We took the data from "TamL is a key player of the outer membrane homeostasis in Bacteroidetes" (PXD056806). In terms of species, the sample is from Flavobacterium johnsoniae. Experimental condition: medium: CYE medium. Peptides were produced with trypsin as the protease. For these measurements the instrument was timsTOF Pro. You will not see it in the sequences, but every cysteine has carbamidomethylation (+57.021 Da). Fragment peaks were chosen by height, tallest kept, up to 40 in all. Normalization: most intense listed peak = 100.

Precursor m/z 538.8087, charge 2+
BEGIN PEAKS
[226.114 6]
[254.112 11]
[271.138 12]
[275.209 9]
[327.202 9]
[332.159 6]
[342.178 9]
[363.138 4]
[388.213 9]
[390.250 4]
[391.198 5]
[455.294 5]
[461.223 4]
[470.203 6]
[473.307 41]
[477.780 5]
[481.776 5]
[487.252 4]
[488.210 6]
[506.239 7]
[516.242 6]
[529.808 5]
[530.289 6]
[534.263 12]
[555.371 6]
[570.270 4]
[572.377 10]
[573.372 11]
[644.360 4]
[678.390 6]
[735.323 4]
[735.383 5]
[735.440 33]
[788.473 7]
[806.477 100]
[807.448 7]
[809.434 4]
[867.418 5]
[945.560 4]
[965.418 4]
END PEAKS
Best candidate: NGVAYVPTKK 0.99
PTMs: none | Molecular formula: C49H81N13O14 | Monoisotopic mass: 1075.6026 Da | Error: +0.2 ppm | Explained intensity: 64% | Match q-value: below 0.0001 | Precursor neutral mass: 1075.603 Da | Order not fixed by the main ion series: N1-V3, P7-T8
Fragment assignments:
BEGIN PEAKS
[226.114 6] <unknown>
[254.112 11] <b3-NH3>
[271.138 12] <b3>
[275.209 9] <y2>
[327.202 9] <int. PTK>
[332.159 6] <unknown>
[342.178 9] <b4>
[363.138 4] <unknown>
[388.213 9] <unknown>
[390.250 4] <unknown>
[391.198 5] <int. GVAY>
[455.294 5] <y4-H2O>
[461.223 4] <unknown>
[470.203 6] <unknown>
[473.307 41] <y4>
[477.780 5] <unknown>
[481.776 5] <unknown>
[487.252 4] <unknown>
[488.210 6] <b5-NH3>
[506.239 7] <unknown>
[516.242 6] <unknown>
[529.808 5] <prec-H2O++>
[530.289 6] <unknown>
[534.263 12] <unknown>
[555.371 6] <unknown>
[570.270 4] <unknown>
[572.377 10] <y5>
[573.372 11] <unknown>
[644.360 4] <unknown>
[678.390 6] <unknown>
[735.323 4] <unknown>
[735.383 5] <unknown>
[735.440 33] <y6>
[788.473 7] <y7-H2O>
[806.477 100] <y7>
[807.448 7] <unknown>
[809.434 4] <unknown>
[867.418 5] <unknown>
[945.560 4] <unknown>
[965.418 4] <unknown>
END PEAKS